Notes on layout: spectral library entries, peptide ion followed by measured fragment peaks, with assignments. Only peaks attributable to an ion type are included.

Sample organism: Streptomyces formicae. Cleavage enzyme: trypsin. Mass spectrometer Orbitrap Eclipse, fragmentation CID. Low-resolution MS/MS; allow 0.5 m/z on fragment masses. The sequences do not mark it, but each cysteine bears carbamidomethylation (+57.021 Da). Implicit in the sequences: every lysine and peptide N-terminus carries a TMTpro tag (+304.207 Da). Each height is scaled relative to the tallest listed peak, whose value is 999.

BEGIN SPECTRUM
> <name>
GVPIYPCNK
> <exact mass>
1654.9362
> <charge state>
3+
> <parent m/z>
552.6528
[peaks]
411.7;999 <y_4^2>
417.7;43 <b_5^2>
451.3;12 <y_1>
493.3;65 <y_5^2>
565.3;18 <y_2>
671.4;78 <b_4>
672.4;16 <b_4 M+1>
822.4;58 <y_4>
823.3;18 <y_4 M+1>
834.5;417 <b_5>
835.4;127 <b_5 M+1>
END SPECTRUM
Confidence: 0.99

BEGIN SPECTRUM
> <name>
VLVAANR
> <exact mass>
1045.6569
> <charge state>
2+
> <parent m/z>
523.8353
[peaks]
175.1;170 <y_1>
272.1;194 <y_2-NH3>
376.3;100 <a_1>
404.3;627 <b_1>
514.8;999 <prec-H2O^2>
530.3;136 <y_5>
616.5;443 <b_3>
643.4;722 <y_6>
687.5;382 <b_4>
758.6;413 <b_5>
872.6;495 <b_6>
END SPECTRUM
Confidence: 0.98

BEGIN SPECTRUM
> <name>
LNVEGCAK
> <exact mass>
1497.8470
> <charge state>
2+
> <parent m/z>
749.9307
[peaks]
390.3;116 <a_1>
418.3;485 <b_1>
451.3;469 <y_1>
522.4;181 <y_2>
532.3;423 <b_2>
603.5;155 <a_3>
631.4;674 <b_3>
682.4;204 <y_3>
732.4;129 <a_4>
739.5;992 <y_4>
741.4;717 <prec-H2O^2>
760.5;612 <b_4>
817.4;202 <b_5>
850.4;118 <y_5-H2O>
868.4;626 <y_5>
967.5;405 <y_6>
977.5;202 <b_6>
978.4;118 <b_6 M+1>
1048.5;475 <b_7>
1049.5;124 <b_7 M+1>
1081.6;999 <y_7>
1082.5;172 <y_7 M+1>
END SPECTRUM
Confidence: 0.99